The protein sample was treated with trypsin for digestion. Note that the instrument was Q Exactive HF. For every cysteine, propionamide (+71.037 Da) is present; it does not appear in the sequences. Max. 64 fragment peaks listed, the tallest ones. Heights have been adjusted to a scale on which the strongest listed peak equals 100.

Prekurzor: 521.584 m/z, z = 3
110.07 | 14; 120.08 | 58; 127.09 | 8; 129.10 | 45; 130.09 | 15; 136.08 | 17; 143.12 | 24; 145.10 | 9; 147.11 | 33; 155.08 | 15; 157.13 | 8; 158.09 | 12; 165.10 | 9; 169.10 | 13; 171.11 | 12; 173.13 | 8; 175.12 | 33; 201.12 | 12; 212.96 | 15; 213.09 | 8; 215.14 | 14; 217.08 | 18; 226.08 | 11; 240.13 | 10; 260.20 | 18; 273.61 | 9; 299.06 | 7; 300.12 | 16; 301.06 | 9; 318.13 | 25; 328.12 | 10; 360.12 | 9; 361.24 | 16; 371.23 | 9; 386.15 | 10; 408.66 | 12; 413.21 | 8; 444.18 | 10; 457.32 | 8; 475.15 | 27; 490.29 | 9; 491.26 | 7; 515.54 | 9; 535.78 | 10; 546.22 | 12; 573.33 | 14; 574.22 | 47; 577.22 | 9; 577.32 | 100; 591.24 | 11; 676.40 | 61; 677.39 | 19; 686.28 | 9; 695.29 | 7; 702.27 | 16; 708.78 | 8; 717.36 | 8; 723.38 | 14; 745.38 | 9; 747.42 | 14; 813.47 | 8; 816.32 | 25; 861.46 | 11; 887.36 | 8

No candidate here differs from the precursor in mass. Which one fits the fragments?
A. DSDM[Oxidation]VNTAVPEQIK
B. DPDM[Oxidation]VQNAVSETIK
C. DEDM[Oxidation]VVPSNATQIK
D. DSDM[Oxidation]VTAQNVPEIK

(B)
Matched b and y ions per candidate: 2 for A, 15 for B, 2 for C and 2 for D.

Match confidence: confident, 98%
Annotation:
y5: 577.32
y6: 676.40
b5: 574.22
y1-H2O: 129.10
y1: 147.11
b4: 475.15
b7: 816.32
internal SET: 318.13
internal AV-CO: 143.12
internal SE: 217.08
y2: 260.20
a3: 300.12
y3: 361.24
b6: 702.27
y1-NH3: 130.09
internal TI: 215.14
y7: 747.42
internal AV: 171.11
a5: 546.22
y8: 861.46
b3: 328.12
internal PDM[Oxidation]: 360.12
y4: 490.29
b2: 213.09
b8: 887.36